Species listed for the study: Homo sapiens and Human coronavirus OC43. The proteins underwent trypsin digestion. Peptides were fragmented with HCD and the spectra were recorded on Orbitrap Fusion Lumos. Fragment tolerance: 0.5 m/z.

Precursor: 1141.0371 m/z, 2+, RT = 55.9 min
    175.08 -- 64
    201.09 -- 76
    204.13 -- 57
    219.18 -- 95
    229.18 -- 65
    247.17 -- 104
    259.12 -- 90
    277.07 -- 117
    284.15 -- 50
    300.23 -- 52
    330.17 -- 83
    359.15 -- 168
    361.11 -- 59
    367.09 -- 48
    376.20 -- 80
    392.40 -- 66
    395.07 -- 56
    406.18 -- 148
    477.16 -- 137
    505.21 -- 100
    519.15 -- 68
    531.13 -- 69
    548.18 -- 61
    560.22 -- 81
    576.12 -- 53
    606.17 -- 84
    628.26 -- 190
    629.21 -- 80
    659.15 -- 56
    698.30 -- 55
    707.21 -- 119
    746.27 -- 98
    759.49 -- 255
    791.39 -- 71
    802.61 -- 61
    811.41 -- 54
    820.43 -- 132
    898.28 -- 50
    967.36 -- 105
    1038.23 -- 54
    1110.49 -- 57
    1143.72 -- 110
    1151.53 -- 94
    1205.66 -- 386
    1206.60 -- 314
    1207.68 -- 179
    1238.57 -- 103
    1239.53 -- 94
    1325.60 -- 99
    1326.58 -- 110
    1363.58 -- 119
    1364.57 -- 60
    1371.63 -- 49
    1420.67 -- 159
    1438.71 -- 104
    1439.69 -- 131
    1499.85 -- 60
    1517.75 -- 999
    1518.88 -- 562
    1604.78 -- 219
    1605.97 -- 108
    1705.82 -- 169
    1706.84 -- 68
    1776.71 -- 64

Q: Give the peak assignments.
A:
| m/z | ion |
|---|---|
| 1517.75 | y14 |
| 1518.88 | y14 iso1 |
| 759.49 | y14^2 |
| 1604.78 | y15 |
| 1705.82 | y16 |
| 359.15 | y3 |
| 1420.67 | y13 |
| 477.16 | a4 |
| 820.43 | y7 |
| 1363.58 | y12 |
| 707.21 | y6 |
| 1605.97 | y15 iso1 |
| 967.36 | y8 |
| 247.17 | b2 |
| 505.21 | b4 |
| 746.27 | b7-H2O |
| 219.18 | a2 |
| 1151.53 | y10 |
| 606.17 | y5 |
| 376.20 | b3 |
| 1706.84 | y16 iso1 |
| 519.15 | y4 |
| 229.18 | b2-H2O |
| 1776.71 | y17 |
| 548.18 | a5 |
| 1364.57 | y12 iso1 |
| 1499.85 | y14-H2O |

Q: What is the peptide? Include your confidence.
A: {"VFEEATSPGPDLAFLTSC(+57.02)PDK": "99%"}

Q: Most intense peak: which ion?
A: m/z 1517.75: y14, the last 14 residues (PGPDLAFLTSCPDK), charge 1+.

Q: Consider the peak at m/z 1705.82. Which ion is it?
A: You are looking at y16 at m/z 1705.82, which corresponds to the last 16 residues (TSPGPDLAFLTSCPDK), charge 1+.